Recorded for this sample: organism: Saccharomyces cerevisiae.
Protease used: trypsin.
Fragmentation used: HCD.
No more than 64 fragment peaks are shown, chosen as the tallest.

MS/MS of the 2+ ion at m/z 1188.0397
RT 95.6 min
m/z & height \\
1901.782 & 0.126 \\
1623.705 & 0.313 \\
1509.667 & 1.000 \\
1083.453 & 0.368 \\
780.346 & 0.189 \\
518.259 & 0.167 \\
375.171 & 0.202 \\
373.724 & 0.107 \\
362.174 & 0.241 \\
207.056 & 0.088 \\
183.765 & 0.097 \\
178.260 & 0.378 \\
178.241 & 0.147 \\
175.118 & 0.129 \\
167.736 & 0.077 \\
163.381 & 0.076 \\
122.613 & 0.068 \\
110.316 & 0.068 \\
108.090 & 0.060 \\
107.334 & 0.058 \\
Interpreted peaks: 175.118 -> y1, 518.259 -> y4, 780.346 -> y6, 1083.453 -> y9, 1509.667 -> y13, 1623.705 -> y14, 362.174 -> b3, 375.171 -> internal M(+15.99)IN
Potential peptides:
1. TIM(+15.99)INYNPETVSTDFDEVDR: 90%
Modifications: oxidation on M3
Formula: C101H155N25O39S
Precursor mass error: +0.6 ppm
Bond coverage: 7 of 19
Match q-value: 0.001
Neutral mass: 2374.065 Da
Order not shown by the fragments: T1-M3, I4-Y6, P8-V11, S12-D14, F15-D16, E17-D19